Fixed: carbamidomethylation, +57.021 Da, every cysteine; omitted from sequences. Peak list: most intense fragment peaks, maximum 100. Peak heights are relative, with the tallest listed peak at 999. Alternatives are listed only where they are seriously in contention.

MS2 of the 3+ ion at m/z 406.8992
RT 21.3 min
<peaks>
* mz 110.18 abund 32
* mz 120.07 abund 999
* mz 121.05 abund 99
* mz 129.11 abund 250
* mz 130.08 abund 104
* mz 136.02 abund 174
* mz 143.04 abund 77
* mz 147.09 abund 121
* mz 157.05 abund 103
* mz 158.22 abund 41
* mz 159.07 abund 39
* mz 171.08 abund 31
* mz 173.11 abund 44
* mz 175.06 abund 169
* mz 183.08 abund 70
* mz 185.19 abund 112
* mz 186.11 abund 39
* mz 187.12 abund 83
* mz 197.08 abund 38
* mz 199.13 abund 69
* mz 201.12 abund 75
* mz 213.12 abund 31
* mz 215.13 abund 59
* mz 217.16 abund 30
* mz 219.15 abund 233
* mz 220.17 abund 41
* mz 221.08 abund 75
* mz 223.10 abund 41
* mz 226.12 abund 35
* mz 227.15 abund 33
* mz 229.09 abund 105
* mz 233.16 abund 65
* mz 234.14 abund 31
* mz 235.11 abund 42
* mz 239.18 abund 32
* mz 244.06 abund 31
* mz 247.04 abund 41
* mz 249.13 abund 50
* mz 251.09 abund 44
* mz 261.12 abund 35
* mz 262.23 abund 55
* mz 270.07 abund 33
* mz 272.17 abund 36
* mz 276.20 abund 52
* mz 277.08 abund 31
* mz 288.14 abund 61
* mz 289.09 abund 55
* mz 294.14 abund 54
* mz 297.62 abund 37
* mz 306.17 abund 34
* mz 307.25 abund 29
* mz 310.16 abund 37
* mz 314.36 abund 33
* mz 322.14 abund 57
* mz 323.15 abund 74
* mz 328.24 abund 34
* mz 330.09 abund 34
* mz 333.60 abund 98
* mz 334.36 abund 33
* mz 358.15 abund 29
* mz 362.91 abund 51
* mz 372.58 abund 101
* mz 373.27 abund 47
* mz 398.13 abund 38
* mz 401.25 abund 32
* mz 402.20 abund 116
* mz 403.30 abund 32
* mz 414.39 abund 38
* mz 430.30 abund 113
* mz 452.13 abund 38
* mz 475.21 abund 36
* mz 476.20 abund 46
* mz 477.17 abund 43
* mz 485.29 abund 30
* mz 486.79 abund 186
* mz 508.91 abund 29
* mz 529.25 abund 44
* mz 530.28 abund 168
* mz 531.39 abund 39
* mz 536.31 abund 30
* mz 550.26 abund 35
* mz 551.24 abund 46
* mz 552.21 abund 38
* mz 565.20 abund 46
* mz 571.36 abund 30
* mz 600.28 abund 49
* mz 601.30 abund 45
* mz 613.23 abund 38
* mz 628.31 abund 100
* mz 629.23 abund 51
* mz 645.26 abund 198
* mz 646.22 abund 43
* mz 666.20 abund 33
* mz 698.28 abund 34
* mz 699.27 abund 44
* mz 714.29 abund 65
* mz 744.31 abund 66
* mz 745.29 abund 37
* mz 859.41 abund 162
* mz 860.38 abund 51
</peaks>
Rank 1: FVLDVDKLNR
Assignment confidence: confident, 99%
Alternatives: none found
Modified residues: none
Formula: C55H91N15O16
Theoretical neutral mass: 1217.6768 Da
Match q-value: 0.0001
Protein match: tRNA selenocysteine-associated protein 1 (Secp43, Q8SXG7)
Protein positions: 300-309
Order not fixed by the main ion series: F1-V2, L8-N9
Fragment annotation:
* 120.07 = imm. F
* 157.05 = y1-18
* 175.06 = y1
* 219.15 = a2
* 229.09 = b2-18
* 247.04 = b2
* 372.58 = y6(2+)
* 402.20 = y3
* 403.30 = y3+i
* 430.30 = y7(2+)
* 475.21 = b4
* 486.79 = y8(2+)
* 530.28 = y4
* 531.39 = y4+i
* 628.31 = y5-17
* 629.23 = y5-17+i
* 645.26 = y5
* 646.22 = y5+i
* 744.31 = y6
* 745.29 = y6+i
* 859.41 = y7
* 860.38 = y7+i

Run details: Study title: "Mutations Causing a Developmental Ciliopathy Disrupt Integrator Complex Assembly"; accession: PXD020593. The study's record names Drosophila melanogaster and Homo sapiens. The sample was digested using trypsin. Mass spectrometer used: Orbitrap Fusion. MS2 resolution: low (0.5 m/z tolerance).